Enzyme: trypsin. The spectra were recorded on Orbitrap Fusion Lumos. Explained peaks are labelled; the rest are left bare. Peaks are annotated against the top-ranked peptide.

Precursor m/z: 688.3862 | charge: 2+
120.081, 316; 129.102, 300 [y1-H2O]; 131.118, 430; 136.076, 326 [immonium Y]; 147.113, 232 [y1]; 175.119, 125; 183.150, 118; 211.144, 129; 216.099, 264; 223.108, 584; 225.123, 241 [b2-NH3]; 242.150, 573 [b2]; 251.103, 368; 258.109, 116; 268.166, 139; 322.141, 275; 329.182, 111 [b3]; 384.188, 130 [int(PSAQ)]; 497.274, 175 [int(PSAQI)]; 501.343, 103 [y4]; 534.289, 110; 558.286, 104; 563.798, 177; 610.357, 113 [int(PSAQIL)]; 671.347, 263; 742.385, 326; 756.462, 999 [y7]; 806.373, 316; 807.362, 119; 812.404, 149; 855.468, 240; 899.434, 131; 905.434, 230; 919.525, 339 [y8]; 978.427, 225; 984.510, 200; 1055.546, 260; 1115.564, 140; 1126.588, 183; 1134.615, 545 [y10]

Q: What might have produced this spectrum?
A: IQSQYPSAQILK
Match probability: 99%
Likely also present: SYAAEIAHNVSSK/2 at m/z 688.85, with b2 251.103, b3 322.141, y5 534.289, y6 671.347, y7 742.385, y8 855.468, y9 984.510, y10 1055.546, y11 1126.588